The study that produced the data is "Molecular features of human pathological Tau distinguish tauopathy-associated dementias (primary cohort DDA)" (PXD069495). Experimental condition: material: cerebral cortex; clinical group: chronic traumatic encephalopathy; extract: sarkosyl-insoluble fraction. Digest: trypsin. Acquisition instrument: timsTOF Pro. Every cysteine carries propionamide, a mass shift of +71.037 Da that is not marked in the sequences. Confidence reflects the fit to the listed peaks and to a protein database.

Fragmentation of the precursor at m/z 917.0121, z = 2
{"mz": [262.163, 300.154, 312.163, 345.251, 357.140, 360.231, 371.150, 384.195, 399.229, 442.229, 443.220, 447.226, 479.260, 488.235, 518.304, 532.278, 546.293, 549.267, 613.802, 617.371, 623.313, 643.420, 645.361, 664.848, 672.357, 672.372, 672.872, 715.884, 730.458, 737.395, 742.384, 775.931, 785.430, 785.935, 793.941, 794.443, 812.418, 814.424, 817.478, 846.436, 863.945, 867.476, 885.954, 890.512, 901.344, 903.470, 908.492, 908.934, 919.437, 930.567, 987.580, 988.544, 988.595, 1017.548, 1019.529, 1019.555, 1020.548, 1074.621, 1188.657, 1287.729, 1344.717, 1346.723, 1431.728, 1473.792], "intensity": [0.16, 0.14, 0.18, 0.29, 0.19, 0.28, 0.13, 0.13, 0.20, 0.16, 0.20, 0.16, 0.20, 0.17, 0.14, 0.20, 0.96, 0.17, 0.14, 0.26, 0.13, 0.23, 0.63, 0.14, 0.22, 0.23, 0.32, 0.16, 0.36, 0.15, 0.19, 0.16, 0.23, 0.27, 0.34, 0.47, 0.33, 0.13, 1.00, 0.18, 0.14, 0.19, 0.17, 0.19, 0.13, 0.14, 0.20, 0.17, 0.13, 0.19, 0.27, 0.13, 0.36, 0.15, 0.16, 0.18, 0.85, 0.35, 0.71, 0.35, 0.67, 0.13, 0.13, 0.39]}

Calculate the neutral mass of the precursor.
It is 1832.010 Da, since (m/z − 1.00728) × 2 gives that value.

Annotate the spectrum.
345.251	y3 +VVK
643.420	y6 +AQV
730.458	y7 +S
817.478	y8 +S
930.567	y9 +I
987.580	y10 +G
1074.621	y11 +S
1188.657	y12 +N
1287.729	y13 +V
1473.792	y15 +GE
737.395	y15²⁺
793.941	y16²⁺ +L
867.476	y17²⁺ +F
360.231	b3 +VFL
546.293	b5 +GE
645.361	b6 +V
846.436	b8 +NS
903.470	b9 +G
785.430	y16-NH3²⁺
742.384	b7-NH3
617.371	a6
908.492	precursor-NH3²⁺
300.154	LGE internal
447.226	FLGE internal
785.935	y16-NH3²⁺ isotope
794.443	y16²⁺ isotope

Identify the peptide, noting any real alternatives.
1. VFLGEVNSGISSAQVVVK, 99%

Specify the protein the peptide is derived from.
Serine/threonine-protein kinase LMTK1 (AATK, Q6ZMQ8), residues 139 to 156.